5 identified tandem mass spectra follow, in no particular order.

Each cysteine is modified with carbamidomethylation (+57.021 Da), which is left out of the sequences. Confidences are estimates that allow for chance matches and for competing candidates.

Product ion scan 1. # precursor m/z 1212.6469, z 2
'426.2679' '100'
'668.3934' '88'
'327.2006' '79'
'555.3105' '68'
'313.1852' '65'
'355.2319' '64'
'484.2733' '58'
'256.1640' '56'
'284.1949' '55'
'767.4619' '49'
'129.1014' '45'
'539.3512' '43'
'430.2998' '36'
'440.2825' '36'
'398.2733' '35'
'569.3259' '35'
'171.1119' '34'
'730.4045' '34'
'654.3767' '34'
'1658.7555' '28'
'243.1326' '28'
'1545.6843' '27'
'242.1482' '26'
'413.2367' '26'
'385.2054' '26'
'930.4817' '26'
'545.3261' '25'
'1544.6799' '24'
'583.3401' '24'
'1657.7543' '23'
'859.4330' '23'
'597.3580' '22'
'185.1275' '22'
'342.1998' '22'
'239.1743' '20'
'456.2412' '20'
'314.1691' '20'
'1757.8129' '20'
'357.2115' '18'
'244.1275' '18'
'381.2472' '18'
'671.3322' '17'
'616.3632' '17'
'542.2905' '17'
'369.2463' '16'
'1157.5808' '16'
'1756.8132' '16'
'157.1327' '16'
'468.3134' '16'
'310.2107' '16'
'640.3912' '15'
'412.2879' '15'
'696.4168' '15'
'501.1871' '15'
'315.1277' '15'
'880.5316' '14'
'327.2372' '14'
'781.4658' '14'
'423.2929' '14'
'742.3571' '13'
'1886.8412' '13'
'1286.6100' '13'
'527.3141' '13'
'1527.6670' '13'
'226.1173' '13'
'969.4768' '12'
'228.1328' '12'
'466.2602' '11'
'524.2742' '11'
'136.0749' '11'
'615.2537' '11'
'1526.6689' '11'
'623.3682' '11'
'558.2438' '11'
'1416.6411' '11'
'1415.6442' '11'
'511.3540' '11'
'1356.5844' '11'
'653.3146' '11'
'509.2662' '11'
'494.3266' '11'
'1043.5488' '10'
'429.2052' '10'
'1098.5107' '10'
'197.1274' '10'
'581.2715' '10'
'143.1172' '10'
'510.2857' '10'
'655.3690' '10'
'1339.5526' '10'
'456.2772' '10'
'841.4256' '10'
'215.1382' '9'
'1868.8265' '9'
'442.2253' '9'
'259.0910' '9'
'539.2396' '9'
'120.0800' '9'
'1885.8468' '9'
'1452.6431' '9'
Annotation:
  143.1172 a2+
  171.1119 b2+
  256.1640 int. AIA
  284.1949 b3+
  314.1691 int. ALE
  315.1277 int. AEN
  327.2006 int. AIAA
  327.2372 a4+
  342.1998 int. LEV
  355.2319 b4+
  357.2115 int. DKL
  369.2463 int. IAAL
  385.2054 int. AALE
  398.2733 a5+
  412.2879 y4-H2O+
  413.2367 int. ALEV
  426.2679 b5+
  429.2052 int. NADK
  430.2998 y4+
  511.3540 a6+
  527.3141 y5-H2O+
  539.3512 b6+
  545.3261 y5+
  616.3632 y6+
  668.3934 b7+
  730.4045 y7+
  767.4619 b8+
  930.4817 y9+
Peptide call: VAIAALEVLEEENLAENADKLGI - near certain

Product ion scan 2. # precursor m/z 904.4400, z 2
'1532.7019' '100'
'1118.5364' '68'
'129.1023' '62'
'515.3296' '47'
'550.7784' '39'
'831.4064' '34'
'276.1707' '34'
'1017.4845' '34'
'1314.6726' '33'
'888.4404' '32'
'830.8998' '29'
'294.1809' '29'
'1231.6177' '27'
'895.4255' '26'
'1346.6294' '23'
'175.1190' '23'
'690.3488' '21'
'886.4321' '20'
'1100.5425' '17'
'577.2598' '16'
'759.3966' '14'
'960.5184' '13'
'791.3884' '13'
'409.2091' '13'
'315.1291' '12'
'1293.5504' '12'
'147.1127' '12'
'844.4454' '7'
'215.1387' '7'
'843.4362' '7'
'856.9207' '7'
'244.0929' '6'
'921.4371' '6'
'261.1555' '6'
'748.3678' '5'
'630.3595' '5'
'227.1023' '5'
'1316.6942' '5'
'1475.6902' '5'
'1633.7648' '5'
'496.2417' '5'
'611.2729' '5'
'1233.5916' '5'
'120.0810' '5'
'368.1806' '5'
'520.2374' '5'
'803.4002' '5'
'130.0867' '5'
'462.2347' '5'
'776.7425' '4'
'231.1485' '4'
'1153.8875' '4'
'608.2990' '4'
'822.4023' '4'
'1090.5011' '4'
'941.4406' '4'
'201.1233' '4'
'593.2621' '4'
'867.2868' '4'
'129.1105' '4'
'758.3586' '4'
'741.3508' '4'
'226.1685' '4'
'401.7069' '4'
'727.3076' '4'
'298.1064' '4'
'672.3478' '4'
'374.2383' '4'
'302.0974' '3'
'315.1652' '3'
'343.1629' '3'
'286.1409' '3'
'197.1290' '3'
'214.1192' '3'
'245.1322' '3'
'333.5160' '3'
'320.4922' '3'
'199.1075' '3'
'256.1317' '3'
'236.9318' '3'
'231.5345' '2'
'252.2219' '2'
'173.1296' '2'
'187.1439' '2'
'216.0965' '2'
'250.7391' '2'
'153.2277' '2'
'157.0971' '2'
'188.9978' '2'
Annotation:
  120.0810 imm(F)
  175.1190 y1+
  187.1439 int. LT-CO
  197.1290 int. LT-H2O
  215.1387 int. LT
  276.1707 b2+
  302.0974 int. GED
  315.1652 int. KGE
  343.1629 int. DGGI
  462.2347 b4+
  515.3296 y5+
  577.2598 b5+
  630.3595 y6+
  672.3478 b6-H2O+
  690.3488 b6+
  758.3586 y14-NH3++
  759.3966 y7+
  791.3884 b7+
  822.4023 y15-NH3++
  830.8998 y15++
  831.4064 y15++ M+1
  888.4404 y8+
  895.4255 prec-H2O++
  1017.4845 y9+
  1100.5425 y10-H2O+
  1118.5364 y10+
  1231.6177 y11+
  1293.5504 b11+
  1346.6294 y12+
  1475.6902 y13+
  1532.7019 y14+
  1633.7648 b15+
Peptide call: FKGEDLTEEEDGGIIR - near certain

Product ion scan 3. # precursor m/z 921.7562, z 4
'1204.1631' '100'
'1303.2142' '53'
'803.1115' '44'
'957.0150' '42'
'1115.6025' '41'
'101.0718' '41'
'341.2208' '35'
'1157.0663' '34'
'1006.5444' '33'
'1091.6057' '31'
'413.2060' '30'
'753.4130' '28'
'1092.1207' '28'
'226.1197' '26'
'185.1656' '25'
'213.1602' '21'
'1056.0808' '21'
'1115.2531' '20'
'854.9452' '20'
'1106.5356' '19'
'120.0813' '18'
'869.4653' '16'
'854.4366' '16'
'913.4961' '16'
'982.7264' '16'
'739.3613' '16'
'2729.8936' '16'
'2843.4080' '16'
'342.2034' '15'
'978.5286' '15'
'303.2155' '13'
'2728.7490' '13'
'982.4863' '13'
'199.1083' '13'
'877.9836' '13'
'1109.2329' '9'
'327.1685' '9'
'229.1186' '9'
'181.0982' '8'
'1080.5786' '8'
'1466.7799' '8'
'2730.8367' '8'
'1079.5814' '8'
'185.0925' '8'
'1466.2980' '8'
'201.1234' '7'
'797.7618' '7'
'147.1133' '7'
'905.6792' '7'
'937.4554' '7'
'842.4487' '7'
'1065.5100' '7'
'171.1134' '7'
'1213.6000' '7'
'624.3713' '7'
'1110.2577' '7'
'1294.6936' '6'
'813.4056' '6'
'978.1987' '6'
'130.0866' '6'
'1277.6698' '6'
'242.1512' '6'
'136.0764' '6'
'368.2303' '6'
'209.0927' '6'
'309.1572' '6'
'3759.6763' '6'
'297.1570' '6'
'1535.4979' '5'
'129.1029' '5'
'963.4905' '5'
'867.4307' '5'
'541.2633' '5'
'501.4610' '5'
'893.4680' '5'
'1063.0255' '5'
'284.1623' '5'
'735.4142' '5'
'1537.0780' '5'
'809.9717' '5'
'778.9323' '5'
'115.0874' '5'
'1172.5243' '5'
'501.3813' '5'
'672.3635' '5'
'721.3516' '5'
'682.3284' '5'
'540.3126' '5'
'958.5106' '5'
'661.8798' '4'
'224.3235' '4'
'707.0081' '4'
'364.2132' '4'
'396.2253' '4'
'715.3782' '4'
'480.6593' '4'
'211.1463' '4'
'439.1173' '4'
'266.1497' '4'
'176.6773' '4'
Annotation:
  101.0718 imm(Q)
  129.1029 y1-H2O+
  130.0866 y1-NH3+
  147.1133 y1+
  171.1134 int. AV
  181.0982 int. PT-H2O
  185.0925 int. PS
  185.1656 a2+
  199.1083 int. PT
  201.1234 int. VE-CO
  213.1602 b2+
  226.1197 int. QP
  229.1186 int. VE
  242.1512 int. LQ
  266.1497 int. PSV-H2O
  284.1623 int. PSV
  297.1570 int. PQA
  303.2155 y2+
  309.1572 int. PTQ-H2O
  327.1685 int. PTQ
  341.2208 b3+
  396.2253 int. PQAV
  413.2060 int. PSVE
  624.3713 b6+
  735.4142 b7-H2O+
  753.4130 b7+
  803.1115 y22+++
  842.4487 y14++
  869.4653 y15-NH3++
  877.9836 y15++
  913.4961 y16++
  957.0150 y17++
  1006.5444 y18++
  1056.0808 y19++
  1079.5814 b10+
  1080.5786 b10+ M+1
  1091.6057 y20++
  1115.2531 y31+++
  1204.1631 y22++
  1277.6698 b12+
  1294.6936 y24-NH3++
  1303.2142 y24++
  1466.2980 y27++
  1466.7799 y12-H2O+
Peptide call: VLQPSVEPTQPTPQAVVSAAQAGLLRQQEELDRK - very likely

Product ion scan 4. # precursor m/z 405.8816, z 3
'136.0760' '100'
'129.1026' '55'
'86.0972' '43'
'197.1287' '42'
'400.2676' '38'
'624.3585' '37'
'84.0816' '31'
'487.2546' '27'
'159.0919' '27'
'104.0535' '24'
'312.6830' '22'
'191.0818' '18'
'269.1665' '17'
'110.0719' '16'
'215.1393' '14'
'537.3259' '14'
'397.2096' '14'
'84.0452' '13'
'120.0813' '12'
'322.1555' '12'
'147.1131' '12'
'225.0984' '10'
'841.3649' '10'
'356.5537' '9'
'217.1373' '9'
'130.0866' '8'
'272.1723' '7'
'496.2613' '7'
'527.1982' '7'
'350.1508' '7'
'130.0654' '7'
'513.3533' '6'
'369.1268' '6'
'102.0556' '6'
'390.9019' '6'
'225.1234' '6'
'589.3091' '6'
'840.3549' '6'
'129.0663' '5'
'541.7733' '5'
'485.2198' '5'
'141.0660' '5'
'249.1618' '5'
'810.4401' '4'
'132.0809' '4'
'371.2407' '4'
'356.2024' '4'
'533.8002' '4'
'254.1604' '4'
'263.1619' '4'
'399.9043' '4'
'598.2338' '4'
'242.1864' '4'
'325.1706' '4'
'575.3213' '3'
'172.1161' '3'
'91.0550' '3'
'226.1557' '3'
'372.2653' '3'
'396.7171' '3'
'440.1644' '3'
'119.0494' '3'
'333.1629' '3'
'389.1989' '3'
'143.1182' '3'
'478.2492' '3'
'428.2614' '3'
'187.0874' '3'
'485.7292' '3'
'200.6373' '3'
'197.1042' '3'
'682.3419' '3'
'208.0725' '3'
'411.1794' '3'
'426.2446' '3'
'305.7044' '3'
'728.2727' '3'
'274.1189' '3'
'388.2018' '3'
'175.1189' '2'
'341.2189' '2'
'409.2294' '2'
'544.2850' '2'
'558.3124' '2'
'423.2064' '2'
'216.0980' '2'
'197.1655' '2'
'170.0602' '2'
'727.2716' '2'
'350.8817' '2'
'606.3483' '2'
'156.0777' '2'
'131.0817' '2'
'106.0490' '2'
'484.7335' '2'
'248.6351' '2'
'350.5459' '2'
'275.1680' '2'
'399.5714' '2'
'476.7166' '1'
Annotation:
  84.0816 imm(K-NH3)
  86.0972 imm(L/I)
  102.0556 a1+
  110.0719 imm(H)
  129.1026 y1-H2O+
  130.0866 y1-NH3+
  136.0760 imm(Y)
  147.1131 y1+
  159.0919 imm(W)
  197.1042 int. SH-CO
  200.6373 y3++
  215.1393 a2+
  225.0984 int. SH
  225.1234 b2-H2O+
  254.1604 int. PR
  269.1665 y4++
  274.1189 int. WS
  312.6830 y5++
  322.1555 int. YW-CO
  325.1706 y7+++
  350.1508 int. YW
  396.7171 y6-H2O++
  397.2096 y6-NH3++
  400.2676 y3+
  411.1794 int. WSH
  478.2492 y7-H2O++
  487.2546 y7++
  537.3259 y4+
  606.3483 y5-H2O+
  624.3585 y5+
  810.4401 y6+
Peptide call: Q(deam)LYWSHPRK - near certain

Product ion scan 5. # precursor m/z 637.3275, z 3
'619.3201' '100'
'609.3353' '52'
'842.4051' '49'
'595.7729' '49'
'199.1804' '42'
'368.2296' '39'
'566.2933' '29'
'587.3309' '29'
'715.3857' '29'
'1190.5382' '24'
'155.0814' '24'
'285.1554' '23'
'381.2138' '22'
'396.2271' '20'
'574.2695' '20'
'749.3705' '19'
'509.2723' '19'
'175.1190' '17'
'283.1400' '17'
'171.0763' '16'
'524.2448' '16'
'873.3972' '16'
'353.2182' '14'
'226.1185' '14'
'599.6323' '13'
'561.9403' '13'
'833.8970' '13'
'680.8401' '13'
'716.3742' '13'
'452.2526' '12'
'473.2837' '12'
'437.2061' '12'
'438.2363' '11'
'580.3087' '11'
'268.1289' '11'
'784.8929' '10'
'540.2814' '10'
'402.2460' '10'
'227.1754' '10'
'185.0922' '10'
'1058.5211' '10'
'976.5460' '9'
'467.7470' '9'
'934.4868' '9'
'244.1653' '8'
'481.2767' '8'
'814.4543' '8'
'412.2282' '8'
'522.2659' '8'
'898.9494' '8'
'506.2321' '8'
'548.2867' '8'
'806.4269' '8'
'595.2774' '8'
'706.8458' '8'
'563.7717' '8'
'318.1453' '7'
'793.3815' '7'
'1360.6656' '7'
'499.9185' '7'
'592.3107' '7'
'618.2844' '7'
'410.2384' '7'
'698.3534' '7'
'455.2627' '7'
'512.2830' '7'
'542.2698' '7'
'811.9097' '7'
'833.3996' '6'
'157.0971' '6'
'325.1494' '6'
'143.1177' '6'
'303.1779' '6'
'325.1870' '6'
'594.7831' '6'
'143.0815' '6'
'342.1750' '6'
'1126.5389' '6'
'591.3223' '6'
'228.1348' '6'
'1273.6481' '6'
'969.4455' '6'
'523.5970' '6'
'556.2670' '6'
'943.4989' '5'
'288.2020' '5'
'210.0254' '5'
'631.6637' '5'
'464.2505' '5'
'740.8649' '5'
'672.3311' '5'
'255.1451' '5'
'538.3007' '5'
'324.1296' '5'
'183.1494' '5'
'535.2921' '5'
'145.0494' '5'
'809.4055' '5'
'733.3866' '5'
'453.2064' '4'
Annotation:
  175.1190 y1+
  199.1804 a2+
  227.1754 b2+
  285.1554 int. NAV
  303.1779 y2+
  324.1296 int. N(deam)AH
  342.1750 int. VQN
  402.2460 y3+
  473.2837 y4+
  523.5970 y14+++
  561.9403 y15+++
  587.3309 y5+
  599.6323 y16+++
  619.3201 b6-H2O+
  672.3311 y12-NH3++
  680.8401 y12++
  698.3534 y6-NH3+
  715.3857 y6+
  740.8649 y13-NH3++
  749.3705 y13++
  784.8929 y14++
  814.4543 y7+
  833.3996 y15-H2O++
  833.8970 y15-NH3++
  842.4051 y15++
  898.9494 y16++
  943.4989 y8+
  1058.5211 y9+
  1273.6481 y11+
Peptide call: LLN(deam)AHSSKDEVQNAVQR - near certain

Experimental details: Species sampled: Homo sapiens. Spectra were acquired by HCD fragmentation.